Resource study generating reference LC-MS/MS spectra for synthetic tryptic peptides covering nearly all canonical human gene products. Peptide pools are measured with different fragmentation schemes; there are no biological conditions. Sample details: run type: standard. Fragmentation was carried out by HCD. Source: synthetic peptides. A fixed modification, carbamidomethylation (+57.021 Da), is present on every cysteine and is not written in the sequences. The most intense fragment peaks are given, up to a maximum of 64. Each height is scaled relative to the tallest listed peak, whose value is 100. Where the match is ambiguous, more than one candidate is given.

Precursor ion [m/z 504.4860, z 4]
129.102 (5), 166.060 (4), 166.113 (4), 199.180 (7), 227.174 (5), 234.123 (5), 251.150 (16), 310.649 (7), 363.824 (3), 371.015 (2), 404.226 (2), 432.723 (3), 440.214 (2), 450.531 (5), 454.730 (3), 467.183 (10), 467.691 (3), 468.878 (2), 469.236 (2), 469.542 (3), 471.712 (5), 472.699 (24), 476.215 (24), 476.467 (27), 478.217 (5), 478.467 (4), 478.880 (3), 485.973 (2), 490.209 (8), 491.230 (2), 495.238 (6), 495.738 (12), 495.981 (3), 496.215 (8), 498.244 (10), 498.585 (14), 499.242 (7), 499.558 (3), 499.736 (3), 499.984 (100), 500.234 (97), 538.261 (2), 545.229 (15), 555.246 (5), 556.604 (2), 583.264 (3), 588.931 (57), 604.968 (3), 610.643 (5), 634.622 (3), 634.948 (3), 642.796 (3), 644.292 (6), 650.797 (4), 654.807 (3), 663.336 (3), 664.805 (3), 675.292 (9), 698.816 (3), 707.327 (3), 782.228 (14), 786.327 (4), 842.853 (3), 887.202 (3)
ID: IHTGEKPYPCPDCERR [0.99]
Modifications: only the fixed ones
Chemical formula: C84H131N27O27S2
Calculated mass: 2013.9149 Da
Neutral mass: 2013.915 Da
Assigned peaks: 499.984 = parent-H2O^4, 500.234 = parent-NH3^4, 588.931 = y14^3, 476.467 = y15^4 iso1, 476.215 = y15^4, 251.150 = b2, 545.229 = y8^2, 675.292 = y10^2, 310.649 = y4^2, 555.246 = y13^3, 450.531 = y10^3, 166.113 = y2^2, 842.853 = b14^2, 363.824 = y8^3, 634.622 = y15^3, 454.730 = b8-H2O^2, 538.261 = b5